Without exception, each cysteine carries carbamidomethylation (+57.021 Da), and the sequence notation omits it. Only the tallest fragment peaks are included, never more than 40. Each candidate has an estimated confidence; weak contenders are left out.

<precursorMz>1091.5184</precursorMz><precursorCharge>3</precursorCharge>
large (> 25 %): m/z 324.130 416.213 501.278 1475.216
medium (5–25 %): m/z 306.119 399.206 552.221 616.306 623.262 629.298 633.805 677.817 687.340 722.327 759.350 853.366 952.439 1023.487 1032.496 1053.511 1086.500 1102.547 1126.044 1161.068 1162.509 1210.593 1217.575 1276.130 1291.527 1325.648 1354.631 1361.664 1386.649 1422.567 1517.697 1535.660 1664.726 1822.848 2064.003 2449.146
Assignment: DAHPMAVMVASVGALSAFYHDSTNIADPTQR
ID confidence: very strong
Chemical formula: C141H218N40O46S2
Monoisotopic mass: 3271.5390 Da
Backbone bonds with an ion: 17 of 30
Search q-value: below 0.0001
Explained peaks: y4 (501.278), b3 (324.130), y28++ (1475.216), y12 (1354.631), b3-H2O (306.119), b7 (722.327), y13 (1517.697), y11 (1217.575), b6 (623.262), y24++ (1276.130), y10 (1102.547), b10 (1023.487), b9 (952.439), y16 (1822.848), y22++ (1161.068), b27++ (1386.649), y12++ (677.817), y19 (2064.003), y13++ (759.350), b8 (853.366), y19++ (1032.496), y6 (687.340), y23++ (1210.593), y25++ (1325.648), int. PMAV (399.206), y5 (616.306), b5 (552.221), b13++ (633.805)
Looks chimeric with: EFGALELMECWGDDLPDGK, charge 2, m/z 1091.47; its peaks: y4 (416.213), y11 (1291.527), y12 (1422.567), y13 (1535.660)

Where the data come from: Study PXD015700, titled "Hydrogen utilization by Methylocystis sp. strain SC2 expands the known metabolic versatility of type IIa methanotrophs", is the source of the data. Material from Methylocystis hydrogenophila was analysed. Experimental condition: strain: SC2; material: cells. Digestion of the proteins employed trypsin. Run on Q Exactive.